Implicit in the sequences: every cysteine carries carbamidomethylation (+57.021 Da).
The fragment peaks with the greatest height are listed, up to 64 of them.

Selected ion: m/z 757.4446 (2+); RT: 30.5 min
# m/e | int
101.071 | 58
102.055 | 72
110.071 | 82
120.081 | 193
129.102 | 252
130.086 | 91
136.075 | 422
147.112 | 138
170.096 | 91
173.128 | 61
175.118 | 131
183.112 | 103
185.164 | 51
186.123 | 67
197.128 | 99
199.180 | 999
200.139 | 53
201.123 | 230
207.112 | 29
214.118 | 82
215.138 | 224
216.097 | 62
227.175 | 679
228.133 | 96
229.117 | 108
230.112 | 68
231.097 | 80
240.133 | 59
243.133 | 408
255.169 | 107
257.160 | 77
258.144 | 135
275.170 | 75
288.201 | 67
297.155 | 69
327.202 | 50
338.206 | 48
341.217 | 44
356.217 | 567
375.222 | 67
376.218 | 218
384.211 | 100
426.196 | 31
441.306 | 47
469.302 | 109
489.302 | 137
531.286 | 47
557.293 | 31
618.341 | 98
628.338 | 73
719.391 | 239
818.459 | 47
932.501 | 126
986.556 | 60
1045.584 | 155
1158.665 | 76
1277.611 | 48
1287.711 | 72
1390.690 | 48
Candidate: IIELLNVTELTQK
Posterior probability: 99%
Chemical formula: C68H120N16O22 | Calculated mass: 1512.8763 Da | Precursor error: -1.1 ppm | Explained intensity: 76% | Bond coverage: 11 of 12 | Order not fixed by the main ion series: none
Ion assignments: y1 +K = 147.112 | y2 +Q = 275.170 | y3 +T = 376.218 | y4 +L = 489.302 | y5 +E = 618.341 | y6 +T = 719.391 | y7 +V = 818.459 | y8 +N = 932.501 | y9 +L = 1045.584 | y10 +L = 1158.665 | y11 +E = 1287.711 | b2 +II = 227.175 | b3 +E = 356.217 | b4 +L = 469.302 | y1-18 = 129.102 | y1-17 = 130.086 | y2-18 = 257.160 | y2-17 = 258.144 | b3-18 = 338.206 | a2 = 199.180 | a4 = 441.306 | int. VT-28 = 173.128 | int. VT-18 = 183.112 | int. NV-28 = 186.123 | int. LT-18 = 197.128 | int. LN-28 = 200.139 | int. VT = 201.123 | int. NV = 214.118 | int. LT = 215.138 | int. LN = 228.133 | int. TQ = 230.112 | int. TE = 231.097 | int. IE = 243.133 | int. LNV = 327.202 | int. LLN = 341.217 | immonium Q = 101.071 | immonium E = 102.055

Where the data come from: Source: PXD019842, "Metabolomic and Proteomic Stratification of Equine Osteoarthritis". Material from Equus caballus was analysed. Sample conditions: material: synovial fluid; extract: ProteoMiner depleted. The sample was digested using trypsin. Instrument used: Q Exactive.